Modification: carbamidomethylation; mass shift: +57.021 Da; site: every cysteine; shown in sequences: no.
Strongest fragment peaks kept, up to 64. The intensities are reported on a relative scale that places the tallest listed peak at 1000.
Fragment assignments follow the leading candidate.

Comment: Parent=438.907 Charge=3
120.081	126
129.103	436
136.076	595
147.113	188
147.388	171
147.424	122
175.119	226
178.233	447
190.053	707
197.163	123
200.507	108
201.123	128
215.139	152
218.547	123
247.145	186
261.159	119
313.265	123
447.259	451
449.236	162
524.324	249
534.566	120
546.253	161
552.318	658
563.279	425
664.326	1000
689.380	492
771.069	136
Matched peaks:
147.113 → y1 +K
449.236 → y4 +NST
563.279 → y5 +N
664.326 → y6 +T
552.318 → b4
129.103 → y1-H2O
546.253 → y5-NH3
524.324 → a4
201.123 → int(VT)
261.159 → int(IF)
120.081 → immonium F
136.076 → immonium Y
Peptide call: KIFYVTNNSTK [high]
Modified residues: none
Molecular formula: C60H95N15O18
Share of listed intensity explained: 54%
Cleavages seen: 5 of 10
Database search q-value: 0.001
Residues the ladder does not order: K1-Y4, N8-T10

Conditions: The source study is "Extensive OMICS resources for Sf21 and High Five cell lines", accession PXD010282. Organisms in this study: Spodoptera frugiperda and Trichoplusia ni. Sample details: strain: High Five; material: cells; extract: tryptic peptides, high pH reversed-phase prefractionated; method: MaxQuant Andromeda peak list, HCD FTMS. The peptides come from proteins digested with trypsin. Where isotope peaks gave a fragment's charge, it was converted to its singly charged m/z.